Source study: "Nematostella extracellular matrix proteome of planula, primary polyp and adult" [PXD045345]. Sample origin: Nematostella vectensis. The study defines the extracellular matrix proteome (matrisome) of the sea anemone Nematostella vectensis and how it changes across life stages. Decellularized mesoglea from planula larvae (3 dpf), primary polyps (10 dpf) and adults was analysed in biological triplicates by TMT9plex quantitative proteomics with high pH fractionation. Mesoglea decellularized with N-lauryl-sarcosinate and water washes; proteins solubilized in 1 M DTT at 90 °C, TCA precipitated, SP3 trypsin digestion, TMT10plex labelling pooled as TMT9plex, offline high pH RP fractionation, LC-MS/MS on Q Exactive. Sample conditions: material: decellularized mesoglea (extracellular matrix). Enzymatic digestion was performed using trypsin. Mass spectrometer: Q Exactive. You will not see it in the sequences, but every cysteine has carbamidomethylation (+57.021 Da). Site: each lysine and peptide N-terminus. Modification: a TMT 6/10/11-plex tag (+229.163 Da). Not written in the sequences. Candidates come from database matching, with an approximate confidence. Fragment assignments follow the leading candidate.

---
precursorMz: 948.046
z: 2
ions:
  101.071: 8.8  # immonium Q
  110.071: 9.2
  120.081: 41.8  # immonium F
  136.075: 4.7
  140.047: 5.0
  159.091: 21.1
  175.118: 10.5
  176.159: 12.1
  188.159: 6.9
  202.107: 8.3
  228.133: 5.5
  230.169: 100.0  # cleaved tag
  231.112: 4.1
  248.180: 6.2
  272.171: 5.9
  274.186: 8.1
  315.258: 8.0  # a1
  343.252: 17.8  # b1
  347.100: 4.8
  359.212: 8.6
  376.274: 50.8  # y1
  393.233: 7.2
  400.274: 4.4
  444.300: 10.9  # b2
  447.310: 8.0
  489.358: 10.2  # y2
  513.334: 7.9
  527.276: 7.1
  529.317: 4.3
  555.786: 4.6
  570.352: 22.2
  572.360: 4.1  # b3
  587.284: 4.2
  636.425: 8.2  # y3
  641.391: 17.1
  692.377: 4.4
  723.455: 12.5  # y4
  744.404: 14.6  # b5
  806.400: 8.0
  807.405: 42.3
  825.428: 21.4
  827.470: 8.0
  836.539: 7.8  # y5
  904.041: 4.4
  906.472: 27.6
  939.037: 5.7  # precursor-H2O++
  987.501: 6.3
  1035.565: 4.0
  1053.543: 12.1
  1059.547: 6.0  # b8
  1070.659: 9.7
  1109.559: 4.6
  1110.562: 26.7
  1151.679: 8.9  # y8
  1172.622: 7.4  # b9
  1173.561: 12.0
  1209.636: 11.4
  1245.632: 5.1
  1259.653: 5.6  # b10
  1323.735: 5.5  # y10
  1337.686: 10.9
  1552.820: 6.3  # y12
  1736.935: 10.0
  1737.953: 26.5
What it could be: {"LTQGDSDLLSFLK": "confident, 99%"}
Elemental formula: C80[13C]8H145N17[15N]2O26 | Bonds covered: 9 of 12 | Protein: Complement component 1 Q subcomponent-binding protein, mitochondrial (NEMVEDRAFT_v1g236681, A7RVJ1) | Species: Nematostella vectensis | Residues the ladder does not order: G4-D5, S6-L8